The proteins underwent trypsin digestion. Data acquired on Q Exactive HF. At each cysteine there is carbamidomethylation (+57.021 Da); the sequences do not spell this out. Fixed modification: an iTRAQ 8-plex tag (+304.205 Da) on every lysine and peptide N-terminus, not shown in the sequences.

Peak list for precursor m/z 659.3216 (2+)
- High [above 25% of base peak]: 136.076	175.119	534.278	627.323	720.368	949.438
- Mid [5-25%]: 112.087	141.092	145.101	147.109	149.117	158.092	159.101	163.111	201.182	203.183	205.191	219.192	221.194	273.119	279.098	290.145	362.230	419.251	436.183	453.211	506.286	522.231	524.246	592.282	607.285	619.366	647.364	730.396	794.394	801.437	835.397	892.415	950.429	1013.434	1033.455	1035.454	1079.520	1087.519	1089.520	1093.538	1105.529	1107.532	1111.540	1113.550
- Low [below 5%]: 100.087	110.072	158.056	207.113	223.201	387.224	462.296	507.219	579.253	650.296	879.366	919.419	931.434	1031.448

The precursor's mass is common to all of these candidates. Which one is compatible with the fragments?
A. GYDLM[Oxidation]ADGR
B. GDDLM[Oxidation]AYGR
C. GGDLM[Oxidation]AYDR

GGDLM[Oxidation]AYDR (C). Counting the matched b and y ions gives 2 for A, 3 for B and 9 for C.

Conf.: 0.99
Assigned peaks: 112.087 = immonium R-NH3, 136.076 = immonium Y, 158.092 = y1-NH3, 175.119 = y1, 273.119 = y2-NH3, 290.145 = y2, 362.230 = b1, 419.251 = b2, 436.183 = y3-NH3, 453.211 = y3, 506.286 = a3, 507.219 = y4-NH3, 524.246 = y4, 534.278 = b3, 607.285 = y5-CH4SO, 619.366 = a4, 627.323 = parent-CH4SO++, 647.364 = b4, 720.368 = y6-CH4SO, 730.396 = b5-CH4SO, 794.394 = b5, 801.437 = b6-CH4SO, 892.415 = y8-CH4SO, 1079.520 = b8-CH4SO